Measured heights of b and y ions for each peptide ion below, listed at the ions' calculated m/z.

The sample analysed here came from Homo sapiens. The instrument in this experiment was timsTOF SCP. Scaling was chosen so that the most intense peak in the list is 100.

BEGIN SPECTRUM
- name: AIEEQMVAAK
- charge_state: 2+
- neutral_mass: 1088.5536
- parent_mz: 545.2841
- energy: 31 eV
289.187 ... 65 <y3>
314.171 ... 54 <b3>
388.255 ... 60 <y4>
443.214 ... 59 <b4>
519.296 ... 94 <y5>
571.272 ... 62 <b5>
647.354 ... 72 <y6>
702.313 ... 84 <b6>
776.397 ... 90 <y7>
872.418 ... 39 <b8>
905.440 ... 100 <y8>
1018.524 ... 38 <y9>
END SPECTRUM

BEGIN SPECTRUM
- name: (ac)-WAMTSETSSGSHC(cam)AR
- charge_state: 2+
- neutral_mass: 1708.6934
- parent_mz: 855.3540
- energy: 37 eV
630.278 ... 44 <y5>
748.297 ... 46 <b6>
774.331 ... 72 <y7>
849.345 ... 100 <b7>
861.363 ... 51 <y8>
962.411 ... 48 <y9>
END SPECTRUM

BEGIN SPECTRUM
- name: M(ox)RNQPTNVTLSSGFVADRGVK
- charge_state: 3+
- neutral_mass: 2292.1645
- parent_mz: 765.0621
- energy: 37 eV
372.722 ... 44 <y7^2>
418.187 ... 44 <b3>
429.698 ... 45 <b7^2>
446.256 ... 47 <y8^2>
459.304 ... 33 <y4>
474.767 ... 22 <y9^2>
479.232 ... 4 <b8^2>
518.283 ... 35 <y10^2>
529.756 ... 100 <b9^2>
546.245 ... 26 <b4>
561.799 ... 42 <y11^2>
586.298 ... 70 <b10^2>
618.341 ... 50 <y12^2>
629.814 ... 60 <b11^2>
645.368 ... 37 <y6>
668.865 ... 38 <y13^2>
744.346 ... 43 <b6>
744.436 ... 89 <y7>
775.375 ... 35 <b14^2>
775.420 ... 31 <y15^2>
858.389 ... 66 <b7>
874.471 ... 37 <y17^2>
891.505 ... 18 <y8>
938.500 ... 18 <y18^2>
948.526 ... 26 <y9>
957.457 ... 31 <b8>
1035.558 ... 43 <y10>
1058.505 ... 24 <b9>
1074.037 ... 5 <b20^2>
1122.590 ... 41 <y11>
1235.674 ... 35 <y12>
1345.653 ... 42 <b12>
END SPECTRUM

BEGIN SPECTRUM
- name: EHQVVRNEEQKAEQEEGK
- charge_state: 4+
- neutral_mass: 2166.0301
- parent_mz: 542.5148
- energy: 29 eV
204.134 ... 54 <y2>
267.109 ... 86 <b2>
297.156 ... 13 <b5^2>
333.177 ... 95 <y3>
360.164 ... 3 <y6^2>
375.206 ... 33 <b6^2>
395.167 ... 46 <b3>
395.682 ... 38 <y7^2>
432.228 ... 31 <b7^2>
459.730 ... 46 <y8^2>
462.219 ... 67 <y4>
494.236 ... 35 <b4>
496.749 ... 28 <b8^2>
523.759 ... 34 <y9^2>
561.270 ... 70 <b9^2>
588.281 ... 22 <y10^2>
590.278 ... 35 <y5>
593.304 ... 20 <b5>
625.300 ... 87 <b10^2>
652.802 ... 23 <y11^2>
689.347 ... 40 <b11^2>
709.823 ... 35 <y12^2>
719.321 ... 100 <y6>
724.866 ... 33 <b12^2>
749.405 ... 34 <b6>
787.874 ... 37 <y13^2>
789.387 ... 57 <b13^2>
790.358 ... 73 <y7>
837.408 ... 48 <y14^2>
853.416 ... 37 <b14^2>
863.448 ... 20 <b7>
886.942 ... 22 <y15^2>
917.938 ... 35 <b15^2>
918.453 ... 32 <y8>
992.491 ... 15 <b8>
1046.511 ... 19 <y9>
1121.533 ... 23 <b9>
1175.554 ... 20 <y10>
END SPECTRUM

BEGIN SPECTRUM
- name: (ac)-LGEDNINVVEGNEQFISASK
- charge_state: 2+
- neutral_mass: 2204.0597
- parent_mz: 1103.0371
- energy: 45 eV
305.182 ... 81 <y3>
392.214 ... 100 <y4>
505.298 ... 45 <y5>
652.366 ... 44 <y6>
684.320 ... 41 <b6>
780.425 ... 20 <y7>
798.363 ... 57 <b7>
909.468 ... 59 <y8>
996.500 ... 46 <b9>
1023.511 ... 41 <y9>
1080.532 ... 37 <y10>
1125.542 ... 12 <b10>
1209.575 ... 60 <y11>
1308.643 ... 59 <y12>
END SPECTRUM

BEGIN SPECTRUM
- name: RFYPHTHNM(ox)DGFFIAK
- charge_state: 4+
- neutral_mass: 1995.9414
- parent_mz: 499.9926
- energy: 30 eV
218.150 ... 53 <y2>
331.234 ... 50 <y3>
351.180 ... 75 <b5^2>
467.240 ... 45 <b3>
470.233 ... 65 <b7^2>
478.302 ... 63 <y4>
527.254 ... 57 <b8^2>
564.293 ... 27 <b4>
600.772 ... 21 <b9^2>
625.371 ... 23 <y5>
658.285 ... 61 <b10^2>
686.796 ... 100 <b11^2>
701.352 ... 41 <b5>
760.330 ... 69 <b12^2>
797.419 ... 53 <y7>
802.399 ... 26 <b6>
939.458 ... 22 <b7>
END SPECTRUM

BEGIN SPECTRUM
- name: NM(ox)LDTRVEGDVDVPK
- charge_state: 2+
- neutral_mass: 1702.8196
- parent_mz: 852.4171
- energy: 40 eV
244.166 ... 44 <y2>
343.234 ... 91 <y3>
458.261 ... 83 <y4>
557.329 ... 73 <y5>
729.378 ... 100 <y7>
957.489 ... 47 <y9>
1361.600 ... 8 <b12>
END SPECTRUM